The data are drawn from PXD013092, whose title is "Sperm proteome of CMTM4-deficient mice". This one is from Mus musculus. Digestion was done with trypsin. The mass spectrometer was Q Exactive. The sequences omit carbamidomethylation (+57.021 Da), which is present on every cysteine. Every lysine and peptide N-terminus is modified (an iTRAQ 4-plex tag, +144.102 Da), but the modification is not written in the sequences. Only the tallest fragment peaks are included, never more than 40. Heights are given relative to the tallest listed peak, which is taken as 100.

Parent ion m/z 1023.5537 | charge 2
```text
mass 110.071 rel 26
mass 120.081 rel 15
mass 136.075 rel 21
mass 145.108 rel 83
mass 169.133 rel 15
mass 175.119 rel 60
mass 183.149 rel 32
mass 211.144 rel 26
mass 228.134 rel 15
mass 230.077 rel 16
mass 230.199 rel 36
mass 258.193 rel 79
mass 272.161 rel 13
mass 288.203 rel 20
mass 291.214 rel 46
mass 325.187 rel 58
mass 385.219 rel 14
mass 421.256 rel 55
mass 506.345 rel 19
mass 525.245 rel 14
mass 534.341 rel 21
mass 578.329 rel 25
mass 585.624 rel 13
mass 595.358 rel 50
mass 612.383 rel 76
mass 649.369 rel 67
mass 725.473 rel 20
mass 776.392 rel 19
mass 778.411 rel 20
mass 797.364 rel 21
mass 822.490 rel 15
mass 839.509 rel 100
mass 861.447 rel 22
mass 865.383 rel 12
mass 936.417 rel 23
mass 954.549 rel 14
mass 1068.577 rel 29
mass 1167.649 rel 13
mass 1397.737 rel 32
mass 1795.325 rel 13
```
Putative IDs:
1. LYIDETVNDNIPLNLR, 0.99
PTMs: only the fixed ones; Calculated mass: 2045.0915 Da; Bonds covered: 12 of 15; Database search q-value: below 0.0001; Protein's organism: Mus musculus; Precursor neutral mass: 2045.093 Da
Peak labels: 175.119 -> y1 +R; 288.203 -> y2 +L; 612.383 -> y5 +PLN; 725.473 -> y6 +I; 839.509 -> y7 +N; 1068.577 -> y9 +ND; 1167.649 -> y10 +V; 1397.737 -> y12 +ET; 258.193 -> b1 +L; 421.256 -> b2 +Y; 534.341 -> b3 +I; 649.369 -> b4 +D; 778.411 -> b5 +E; 385.219 -> y3-NH3; 595.358 -> y5-NH3; 822.490 -> y7-NH3; 861.447 -> b6-H2O; 230.199 -> a1; 506.345 -> a3; 183.149 -> internal IP-CO; 211.144 -> internal IP; 228.134 -> internal NI; 230.077 -> internal ND; 325.187 -> internal NIP; 136.075 -> imm Y; 145.108 -> whole tag